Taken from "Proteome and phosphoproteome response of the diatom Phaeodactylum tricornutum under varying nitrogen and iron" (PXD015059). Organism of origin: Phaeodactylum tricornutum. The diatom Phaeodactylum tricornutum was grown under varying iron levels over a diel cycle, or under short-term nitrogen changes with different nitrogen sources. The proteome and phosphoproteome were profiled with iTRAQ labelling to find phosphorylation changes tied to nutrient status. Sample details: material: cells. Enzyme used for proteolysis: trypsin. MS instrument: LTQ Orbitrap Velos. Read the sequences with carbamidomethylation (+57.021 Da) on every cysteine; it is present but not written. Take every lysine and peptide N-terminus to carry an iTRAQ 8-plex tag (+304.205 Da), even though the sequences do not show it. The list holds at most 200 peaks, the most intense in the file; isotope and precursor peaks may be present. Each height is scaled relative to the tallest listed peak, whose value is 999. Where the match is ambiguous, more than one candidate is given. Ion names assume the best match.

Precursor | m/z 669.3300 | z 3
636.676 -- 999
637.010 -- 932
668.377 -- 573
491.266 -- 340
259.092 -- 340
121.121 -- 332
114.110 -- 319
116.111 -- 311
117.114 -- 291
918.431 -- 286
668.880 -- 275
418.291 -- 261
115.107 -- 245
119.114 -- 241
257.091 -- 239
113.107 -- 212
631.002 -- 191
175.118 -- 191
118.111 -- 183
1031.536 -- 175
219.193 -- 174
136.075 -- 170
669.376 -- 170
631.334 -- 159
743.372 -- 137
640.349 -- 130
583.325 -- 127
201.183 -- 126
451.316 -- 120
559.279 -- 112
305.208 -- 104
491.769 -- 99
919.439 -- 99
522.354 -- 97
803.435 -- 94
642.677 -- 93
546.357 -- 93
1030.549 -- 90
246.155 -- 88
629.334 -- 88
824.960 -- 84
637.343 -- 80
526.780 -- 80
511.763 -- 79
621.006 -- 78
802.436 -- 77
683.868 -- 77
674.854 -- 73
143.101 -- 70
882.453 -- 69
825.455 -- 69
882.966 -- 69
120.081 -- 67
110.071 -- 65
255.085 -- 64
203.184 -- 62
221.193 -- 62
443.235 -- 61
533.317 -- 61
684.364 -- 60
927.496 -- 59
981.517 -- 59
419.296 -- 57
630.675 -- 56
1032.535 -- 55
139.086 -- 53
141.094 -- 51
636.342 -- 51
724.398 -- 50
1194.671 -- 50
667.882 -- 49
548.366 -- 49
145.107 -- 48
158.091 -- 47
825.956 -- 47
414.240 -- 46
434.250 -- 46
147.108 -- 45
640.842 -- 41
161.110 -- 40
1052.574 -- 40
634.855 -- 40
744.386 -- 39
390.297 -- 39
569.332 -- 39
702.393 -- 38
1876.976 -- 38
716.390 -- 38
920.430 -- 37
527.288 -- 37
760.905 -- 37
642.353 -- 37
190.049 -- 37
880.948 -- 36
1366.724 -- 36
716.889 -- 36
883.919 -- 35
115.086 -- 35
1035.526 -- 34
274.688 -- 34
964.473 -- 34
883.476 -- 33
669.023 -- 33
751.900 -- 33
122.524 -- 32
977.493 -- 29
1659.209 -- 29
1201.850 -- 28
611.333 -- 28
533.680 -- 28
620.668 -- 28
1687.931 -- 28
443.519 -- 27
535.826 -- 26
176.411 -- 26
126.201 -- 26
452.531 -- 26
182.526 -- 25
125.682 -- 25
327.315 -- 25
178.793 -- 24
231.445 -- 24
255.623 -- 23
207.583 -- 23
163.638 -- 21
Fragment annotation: [(113.107, "reporter"), (114.110, "reporter"), (115.107, "reporter"), (116.111, "reporter"), (117.114, "reporter"), (118.111, "reporter"), (119.114, "reporter"), (121.121, "reporter"), (136.075, "Imm-Y"), (158.091, "y1-NH3"), (175.118, "y1"), (246.155, "y2"), (390.297, "a1"), (418.291, "b1"), (419.296, "b1 iso1"), (443.235, "y4-H3PO4"), (491.266, "b5^2"), (491.769, "b5^2 iso1"), (526.780, "b6^2"), (583.325, "b7^2"), (629.334, "y6-H3PO4"), (636.676, "precursor-H3PO4^3"), (637.010, "precursor-H3PO4^3 iso1"), (637.343, "precursor-H3PO4^3 iso2"), (640.349, "b8^2"), (674.854, "b9-H2O^2"), (683.868, "b9^2"), (684.364, "b9^2 iso1"), (724.398, "b10-H2O^2"), (743.372, "y7-H3PO4"), (927.496, "y9-H3PO4"), (981.517, "b5"), (1035.526, "b6-NH3"), (1052.574, "b6"), (1366.724, "b9")]
Candidate: LRYEDALNSVQS(+79.97)AR 0.50; alternatively LRYEDALNS(+79.97)VQSAR 0.40
The fragments leave the site open.
Source protein: 60 kDa chaperonin (PTTT1_LOCUS29181, A0A8J9X3L6); Taxon: Phaeodactylum tricornutum